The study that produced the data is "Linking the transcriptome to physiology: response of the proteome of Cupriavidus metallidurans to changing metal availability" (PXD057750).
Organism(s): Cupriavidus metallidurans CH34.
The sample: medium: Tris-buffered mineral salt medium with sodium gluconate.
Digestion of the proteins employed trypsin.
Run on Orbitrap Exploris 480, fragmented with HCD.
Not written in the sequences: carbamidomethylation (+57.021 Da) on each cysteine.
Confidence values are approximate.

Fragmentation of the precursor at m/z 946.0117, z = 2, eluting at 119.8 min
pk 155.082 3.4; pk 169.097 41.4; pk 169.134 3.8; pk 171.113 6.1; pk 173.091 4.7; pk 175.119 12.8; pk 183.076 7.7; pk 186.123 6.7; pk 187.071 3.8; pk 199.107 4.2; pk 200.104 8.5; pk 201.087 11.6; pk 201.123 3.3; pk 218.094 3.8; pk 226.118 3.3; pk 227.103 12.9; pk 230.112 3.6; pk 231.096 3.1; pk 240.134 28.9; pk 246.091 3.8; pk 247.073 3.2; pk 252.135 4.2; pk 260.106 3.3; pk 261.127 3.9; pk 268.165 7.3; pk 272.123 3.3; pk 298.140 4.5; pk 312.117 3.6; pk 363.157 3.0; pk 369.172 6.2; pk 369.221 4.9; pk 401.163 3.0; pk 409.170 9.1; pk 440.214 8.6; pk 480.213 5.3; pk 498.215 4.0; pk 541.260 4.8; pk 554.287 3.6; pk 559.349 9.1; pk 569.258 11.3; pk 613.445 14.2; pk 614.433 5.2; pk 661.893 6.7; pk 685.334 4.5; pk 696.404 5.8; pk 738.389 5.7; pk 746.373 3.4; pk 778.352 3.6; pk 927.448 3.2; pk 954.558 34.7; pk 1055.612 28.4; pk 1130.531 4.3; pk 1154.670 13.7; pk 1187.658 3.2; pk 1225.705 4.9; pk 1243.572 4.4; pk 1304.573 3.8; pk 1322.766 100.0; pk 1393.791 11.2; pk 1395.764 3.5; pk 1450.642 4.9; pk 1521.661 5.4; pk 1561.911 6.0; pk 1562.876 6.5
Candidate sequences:
- EAEPAAPAVTPEDIVLLR 99%
Monoisotopic mass: 1890.0098 Da
Precursor mass error: -0.5 ppm
Intensity explained: 71%
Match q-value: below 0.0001
Taxon: Cupriavidus metallidurans
Observed mass: 1890.009 Da
Peak annotations:
pk 155.082 3.4 <?>; pk 169.097 41.4 <internal PA>; pk 169.134 3.8 <?>; pk 171.113 6.1 <internal AV>; pk 173.091 4.7 <a2>; pk 175.119 12.8 <y1>; pk 183.076 7.7 <b2-H2O>; pk 186.123 6.7 <?>; pk 187.071 3.8 <?>; pk 199.107 4.2 <internal TP>; pk 200.104 8.5 <?>; pk 201.087 11.6 <b2>; pk 201.123 3.3 <internal VT>; pk 218.094 3.8 <?>; pk 226.118 3.3 <?>; pk 227.103 12.9 <internal EP>; pk 230.112 3.6 <?>; pk 231.096 3.1 <?>; pk 240.134 28.9 <internal PAA>; pk 246.091 3.8 <?>; pk 247.073 3.2 <?>; pk 252.135 4.2 <?>; pk 260.106 3.3 <?>; pk 261.127 3.9 <?>; pk 268.165 7.3 <internal PAV>; pk 272.123 3.3 <?>; pk 298.140 4.5 <internal AEP>; pk 312.117 3.6 <b3-H2O>; pk 363.157 3.0 <?>; pk 369.172 6.2 <?>; pk 369.221 4.9 <?>; pk 401.163 3.0 <?>; pk 409.170 9.1 <b4-H2O>; pk 440.214 8.6 <?>; pk 480.213 5.3 <b5-H2O>; pk 498.215 4.0 <b5>; pk 541.260 4.8 <a6>; pk 554.287 3.6 <?>; pk 559.349 9.1 <?>; pk 569.258 11.3 <b6>; pk 613.445 14.2 <y5>; pk 614.433 5.2 <?>; pk 661.893 6.7 <y12++>; pk 685.334 4.5 <?>; pk 696.404 5.8 <?>; pk 738.389 5.7 <?>; pk 746.373 3.4 <?>; pk 778.352 3.6 <?>; pk 927.448 3.2 <?>; pk 954.558 34.7 <y8>; pk 1055.612 28.4 <y9>; pk 1130.531 4.3 <?>; pk 1154.670 13.7 <y10>; pk 1187.658 3.2 <?>; pk 1225.705 4.9 <y11>; pk 1243.572 4.4 <?>; pk 1304.573 3.8 <?>; pk 1322.766 100.0 <y12>; pk 1393.791 11.2 <y13>; pk 1395.764 3.5 <?>; pk 1450.642 4.9 <?>; pk 1521.661 5.4 <?>; pk 1561.911 6.0 <y15>; pk 1562.876 6.5 <?>